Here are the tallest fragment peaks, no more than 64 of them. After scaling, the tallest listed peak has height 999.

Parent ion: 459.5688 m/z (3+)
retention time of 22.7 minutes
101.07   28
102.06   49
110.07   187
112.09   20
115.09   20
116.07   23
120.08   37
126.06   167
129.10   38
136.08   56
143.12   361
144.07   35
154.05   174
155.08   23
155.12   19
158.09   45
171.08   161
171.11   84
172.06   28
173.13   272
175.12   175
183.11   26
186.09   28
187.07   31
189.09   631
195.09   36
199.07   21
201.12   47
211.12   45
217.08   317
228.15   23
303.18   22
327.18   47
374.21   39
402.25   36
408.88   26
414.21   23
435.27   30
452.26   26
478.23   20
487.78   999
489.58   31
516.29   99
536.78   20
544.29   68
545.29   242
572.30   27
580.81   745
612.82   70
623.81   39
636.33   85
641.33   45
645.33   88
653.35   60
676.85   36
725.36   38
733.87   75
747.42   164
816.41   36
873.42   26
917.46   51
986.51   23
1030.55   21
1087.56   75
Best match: SEADARPTNFIR
How sure: 99%
Modified residues: none | Formula: C58H93N19O20 | Monoisotopic mass: 1375.6844 Da | Error: +0.1 ppm | Matched intensity: 58% | Bond coverage: 8 of 11 | Source protein: Glutamine--tRNA ligase (glnS, Q7N743) | Measured neutral mass: 1375.685 Da
Fragment annotation:
101.07   28 [unknown]
102.06   49 [imm E]
110.07   187 [unknown]
112.09   20 [imm R-NH3]
115.09   20 [unknown]
116.07   23 [unknown]
120.08   37 [imm F]
126.06   167 [unknown]
129.10   38 [unknown]
136.08   56 [unknown]
143.12   361 [unknown]
144.07   35 [unknown]
154.05   174 [unknown]
155.08   23 [unknown]
155.12   19 [unknown]
158.09   45 [y1-NH3]
171.08   161 [unknown]
171.11   84 [unknown]
172.06   28 [unknown]
173.13   272 [unknown]
175.12   175 [y1]
183.11   26 [unknown]
186.09   28 [unknown]
187.07   31 [int AD]
189.09   631 [a2]
195.09   36 [unknown]
199.07   21 [b2-H2O]
201.12   47 [unknown]
211.12   45 [unknown]
217.08   317 [b2]
228.15   23 [int AR]
303.18   22 [unknown]
327.18   47 [unknown]
374.21   39 [y6^2]
402.25   36 [unknown]
408.88   26 [unknown]
414.21   23 [int ADAR]
435.27   30 [y3]
452.26   26 [y7^2]
478.23   20 [unknown]
487.78   999 [y8^2]
489.58   31 [unknown]
516.29   99 [unknown]
536.78   20 [y9-NH3^2]
544.29   68 [unknown]
545.29   242 [y9^2]
572.30   27 [y10-NH3^2]
580.81   745 [y10^2]
612.82   70 [unknown]
623.81   39 [unknown]
636.33   85 [y11-H2O^2]
641.33   45 [unknown]
645.33   88 [y11^2]
653.35   60 [unknown]
676.85   36 [unknown]
725.36   38 [unknown]
733.87   75 [unknown]
747.42   164 [y6]
816.41   36 [unknown]
873.42   26 [unknown]
917.46   51 [unknown]
986.51   23 [unknown]
1030.55   21 [unknown]
1087.56   75 [unknown]

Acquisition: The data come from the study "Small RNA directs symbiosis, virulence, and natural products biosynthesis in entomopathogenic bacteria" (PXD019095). The origin of the sample is Photorhabdus laumondii. Proteins were subjected to digestion with trypsin. Which instrument? Q Exactive.